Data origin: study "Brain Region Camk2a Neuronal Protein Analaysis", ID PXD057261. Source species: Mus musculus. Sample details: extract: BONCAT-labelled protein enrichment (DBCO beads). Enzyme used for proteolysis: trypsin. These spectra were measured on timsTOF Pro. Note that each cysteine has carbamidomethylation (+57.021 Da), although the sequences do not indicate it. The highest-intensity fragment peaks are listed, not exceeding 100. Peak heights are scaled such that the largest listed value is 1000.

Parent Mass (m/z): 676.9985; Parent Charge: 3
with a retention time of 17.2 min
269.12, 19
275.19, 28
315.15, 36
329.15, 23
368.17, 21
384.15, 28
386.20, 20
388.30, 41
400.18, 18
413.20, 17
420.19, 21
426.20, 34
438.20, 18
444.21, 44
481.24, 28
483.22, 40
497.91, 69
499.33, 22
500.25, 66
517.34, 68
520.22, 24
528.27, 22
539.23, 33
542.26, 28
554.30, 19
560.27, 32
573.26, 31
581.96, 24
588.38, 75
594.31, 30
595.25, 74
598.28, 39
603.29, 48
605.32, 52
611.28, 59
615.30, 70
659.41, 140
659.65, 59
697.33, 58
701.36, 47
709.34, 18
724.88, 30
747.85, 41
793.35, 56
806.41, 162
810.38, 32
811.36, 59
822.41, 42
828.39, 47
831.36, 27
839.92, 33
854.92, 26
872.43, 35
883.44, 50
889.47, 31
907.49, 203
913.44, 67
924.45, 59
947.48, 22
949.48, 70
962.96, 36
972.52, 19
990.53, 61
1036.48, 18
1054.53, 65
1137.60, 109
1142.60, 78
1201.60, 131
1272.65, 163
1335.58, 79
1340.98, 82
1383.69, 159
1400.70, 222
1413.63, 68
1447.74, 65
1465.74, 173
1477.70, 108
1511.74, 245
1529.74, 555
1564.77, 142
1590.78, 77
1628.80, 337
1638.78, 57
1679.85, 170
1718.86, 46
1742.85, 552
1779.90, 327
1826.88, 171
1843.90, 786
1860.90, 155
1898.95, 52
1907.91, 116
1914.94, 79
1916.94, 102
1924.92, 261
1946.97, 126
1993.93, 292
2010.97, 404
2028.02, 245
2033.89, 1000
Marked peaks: y3 (388.30), y4 (517.34), y5 (588.38), y6 (659.41), y8 (907.49), y9 (1054.53), y10 (1201.60), y11 (1272.65), y12 (1400.70), y13 (1529.74), y14 (1628.80), y15 (1742.85), y16 (1843.90), y16^3+ (615.30), y17 (1914.94), b5 (500.25), b8 (828.39), y4-18 (499.33), y9-64 (990.53), y10-64 (1137.60), y13-64 (1465.74), y13-18 (1511.74), y16-64 (1779.90), y16-17 (1826.88), y16-18^2+ (913.44), b3-18 (269.12), b4-17 (384.15), b5-17 (483.22), b6-18 (611.28), b8-18 (810.38), b8-17 (811.36), int TNVE (444.21)
Peptide: NATNVEQAFM(+15.99)TM(+15.99)AAEIKK (very high, 99%)
Bond coverage: 14 of 17
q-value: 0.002
Protein match: Ras-related protein Rab-1B (Rab1b, Q9D1G1)
Protein positions: 154-171
Species: Mus musculus
Order taken from the database: T11-M12, I16-K18